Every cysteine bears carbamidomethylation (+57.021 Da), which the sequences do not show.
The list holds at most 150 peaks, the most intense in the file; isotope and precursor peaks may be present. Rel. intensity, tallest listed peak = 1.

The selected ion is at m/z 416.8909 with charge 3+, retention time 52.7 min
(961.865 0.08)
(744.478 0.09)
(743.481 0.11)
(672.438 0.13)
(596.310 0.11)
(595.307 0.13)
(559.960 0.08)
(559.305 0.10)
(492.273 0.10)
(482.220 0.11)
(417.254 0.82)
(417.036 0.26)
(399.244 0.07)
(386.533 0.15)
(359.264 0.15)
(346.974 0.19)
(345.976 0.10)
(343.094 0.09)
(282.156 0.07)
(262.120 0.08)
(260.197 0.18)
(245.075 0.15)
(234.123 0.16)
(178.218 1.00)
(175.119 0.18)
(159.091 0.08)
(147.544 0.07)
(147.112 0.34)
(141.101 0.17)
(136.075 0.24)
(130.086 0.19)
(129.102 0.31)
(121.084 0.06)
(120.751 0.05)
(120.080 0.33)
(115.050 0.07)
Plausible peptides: {"NFDEAAK(+114.04)VLK": 0.99}
Modified residues: a diglycine remnant of ubiquitin on K7
Molecular formula: C55H89N15O18
Calculated mass: 1247.6510 Da
Bond coverage: 6 of 9
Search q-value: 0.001
From protein: Cytochrome c oxidase assembly factor 7 (COA7, Q96BR5)
Residues: 50-59
Peak annotations: 120.08 -> imm(F) | 121.08 -> imm(F) 13C | 129.10 -> y1-18 | 130.09 -> y1-17 | 147.11 -> y1 | 234.12 -> a2 | 260.20 -> y2 | 262.12 -> b2 | 359.26 -> y3 | 559.31 -> y9-17^2 | 672.44 -> y5 | 743.48 -> y6 | 744.48 -> y6 13C

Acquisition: Sample source (organism): Homo sapiens. Sample conditions: strain: HEK293T; material: cells; genotype: mysterin RING finger mutant (H4014N) overexpression; extract: K-ε-GG ubiquitin remnant peptide enrichment. The protease here was trypsin. The mass spectrometer used was Orbitrap Fusion Lumos, with HCD as the fragmentation method.